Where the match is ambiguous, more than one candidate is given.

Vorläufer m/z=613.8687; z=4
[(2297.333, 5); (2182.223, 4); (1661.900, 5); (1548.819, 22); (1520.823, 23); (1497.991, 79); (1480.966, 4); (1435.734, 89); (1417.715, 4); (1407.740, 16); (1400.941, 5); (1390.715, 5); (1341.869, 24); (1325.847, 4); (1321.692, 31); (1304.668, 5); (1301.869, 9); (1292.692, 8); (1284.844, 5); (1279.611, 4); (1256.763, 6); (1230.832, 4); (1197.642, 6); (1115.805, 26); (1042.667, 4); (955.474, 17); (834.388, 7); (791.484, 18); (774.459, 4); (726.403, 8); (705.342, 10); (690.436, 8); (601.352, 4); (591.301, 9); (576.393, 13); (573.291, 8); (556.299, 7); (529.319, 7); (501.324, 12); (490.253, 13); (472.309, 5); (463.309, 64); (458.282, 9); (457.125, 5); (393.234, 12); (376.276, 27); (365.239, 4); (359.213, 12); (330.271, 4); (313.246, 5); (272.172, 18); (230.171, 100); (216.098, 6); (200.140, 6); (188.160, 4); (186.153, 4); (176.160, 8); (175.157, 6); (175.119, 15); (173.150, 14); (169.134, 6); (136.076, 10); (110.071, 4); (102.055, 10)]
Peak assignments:
136.076: Imm-Y
175.119: y1+
230.171: cleaved tag
365.239: a1+
393.234: b1+
556.299: b2+
726.403: b4+
955.474: b6+
1115.805: y5+
1230.832: y6+
1284.844: y7-NH3+
1301.869: y7+
1400.941: y8+
1480.966: y9-NH3+
1497.991: y9+
Suggested sequence: (tmt)-YYGINDPVADK(tmt)LLK(tmt)R
Chance of being right: 0.99
Elemental formula: C105[13C]12H189N24[15N]3O29
Calculated monoisotopic mass: 2451.4458 Da
Share of listed intensity explained: 34%
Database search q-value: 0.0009
Protein match: Pre-mRNA-splicing factor RBM22 (RBM22, Q9NW64)
Position in protein: 202-216
Organism: Homo sapiens

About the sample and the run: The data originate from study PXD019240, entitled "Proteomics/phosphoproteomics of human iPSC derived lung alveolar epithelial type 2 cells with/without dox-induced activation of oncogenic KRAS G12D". Sample origin: Homo sapiens. Recorded for this sample: strain: iPSC line with NKX2-1 GFP and SFTPC tdTomato reporters; material: iPSC-derived alveolar epithelial type 2 cells; genotype: doxycycline-inducible KRAS G12D in AAVS1; extract: whole proteome; tmt mix: doxycycline vs vehicle. Proteolysis was carried out with trypsin. Which instrument? Q Exactive HF-X. Fragment m/z values are singly charged equivalents where a charge could be assigned, and as recorded otherwise.